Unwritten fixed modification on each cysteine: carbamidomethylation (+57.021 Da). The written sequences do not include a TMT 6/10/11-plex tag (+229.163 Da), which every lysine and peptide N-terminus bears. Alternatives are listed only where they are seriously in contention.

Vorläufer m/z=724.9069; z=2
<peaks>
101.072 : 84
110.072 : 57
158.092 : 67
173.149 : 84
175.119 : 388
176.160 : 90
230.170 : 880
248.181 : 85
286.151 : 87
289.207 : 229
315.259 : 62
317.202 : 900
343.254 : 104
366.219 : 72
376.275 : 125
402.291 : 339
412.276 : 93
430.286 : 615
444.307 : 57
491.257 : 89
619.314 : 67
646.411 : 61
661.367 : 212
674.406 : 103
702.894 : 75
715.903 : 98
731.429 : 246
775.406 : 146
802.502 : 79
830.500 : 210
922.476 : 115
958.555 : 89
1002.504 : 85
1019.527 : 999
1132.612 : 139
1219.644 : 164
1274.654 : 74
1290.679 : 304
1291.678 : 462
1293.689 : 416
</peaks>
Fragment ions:
175.12,y1 +R
491.26,y4 +STQ
619.31,y5 +Q
775.41,y7 +GV
922.48,y8 +F
1019.53,y9 +P
1132.61,y10 +L
317.20,b1 +S
430.29,b2 +L
674.41,b4 +PF
731.43,b5 +G
830.50,b6 +V
958.56,b7 +Q
158.09,y1-NH3
286.15,y2-NH3
1002.50,y9-NH3
412.28,b2-H2O
289.21,a1
402.29,a2
646.41,a4
802.50,a6
715.90,p-H2O 2+
101.07,immonium Q
230.17,intact tag
Sequence: SLPFGVQSTQR, firm, 99%
Elemental formula: C61[13C]4H106N17[15N]O19; Precursor error: +0.4 ppm; Taxon: Rattus norvegicus; Precursor neutral mass: 1447.799 Da

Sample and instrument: Material from Rattus norvegicus was analysed. The sample: strain: INS-1E; material: cell lysate; medium: Krebs-Ringer bicarbonate HEPES buffer; multiplexed conditions: high glucose 16.7 mM and low glucose 2.5 mM at 5, 30 and 60 min. Digestion enzyme: trypsin. The measurements were made on LTQ Orbitrap Elite.